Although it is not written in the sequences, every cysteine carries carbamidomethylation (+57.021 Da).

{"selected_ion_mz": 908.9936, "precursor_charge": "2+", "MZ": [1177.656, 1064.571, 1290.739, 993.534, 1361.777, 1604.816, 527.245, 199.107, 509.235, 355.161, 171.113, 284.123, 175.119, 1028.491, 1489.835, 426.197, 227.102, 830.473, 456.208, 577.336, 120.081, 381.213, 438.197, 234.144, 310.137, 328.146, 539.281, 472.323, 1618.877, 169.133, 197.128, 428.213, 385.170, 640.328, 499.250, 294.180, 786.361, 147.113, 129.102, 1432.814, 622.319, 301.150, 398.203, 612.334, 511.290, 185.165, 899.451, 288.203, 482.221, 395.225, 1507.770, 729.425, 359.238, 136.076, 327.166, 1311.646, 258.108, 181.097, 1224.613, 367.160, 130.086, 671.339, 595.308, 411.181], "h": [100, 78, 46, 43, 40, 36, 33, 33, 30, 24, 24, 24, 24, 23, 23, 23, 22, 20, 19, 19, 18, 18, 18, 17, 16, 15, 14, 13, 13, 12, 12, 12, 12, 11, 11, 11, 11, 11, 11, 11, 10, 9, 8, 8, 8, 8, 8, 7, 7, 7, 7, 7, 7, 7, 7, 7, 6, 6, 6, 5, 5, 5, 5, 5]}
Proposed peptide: TPEGAAILAYTQELALR
Confidence: 50%
Lower-ranked matches: TPEGAALLAYTQELALR - 50%
Leucine and isoleucine cannot be told apart here.
Labelled peaks, taking the likeliest candidate: y1 175.119; y2 288.203; y3 359.238; y4 472.323; y6 729.425; y7 830.473; y8 993.534; y9 1064.571; y10 1177.656; y11 1290.739; y12 1361.777; y13 1432.814; y14 1489.835; y15 1618.877; b2 199.107; b3 328.146; b4 385.170; b5 456.208; b6 527.245; b7 640.328; b2-H2O 181.097; b3-H2O 310.137; b4-H2O 367.160; b5-H2O 438.197; b6-H2O 509.235; b7-H2O 622.319; a2 171.113; a5 428.213; a6 499.250; a7 612.334; internal PE 227.102; internal QE 258.108; internal PEG 284.123; internal PEGA 355.161; internal PEGAA 426.197; internal PEGAAI 539.281; immonium Y 136.076

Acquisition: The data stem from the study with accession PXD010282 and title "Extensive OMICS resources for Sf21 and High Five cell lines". The study covers Spodoptera frugiperda and Trichoplusia ni. Sample details: strain: Sf21; material: cells; extract: tryptic peptides, high pH reversed-phase prefractionated; method: MaxQuant Andromeda peak list, HCD FTMS. Protease used: trypsin. Note that fragments of known charge are reported as if singly charged.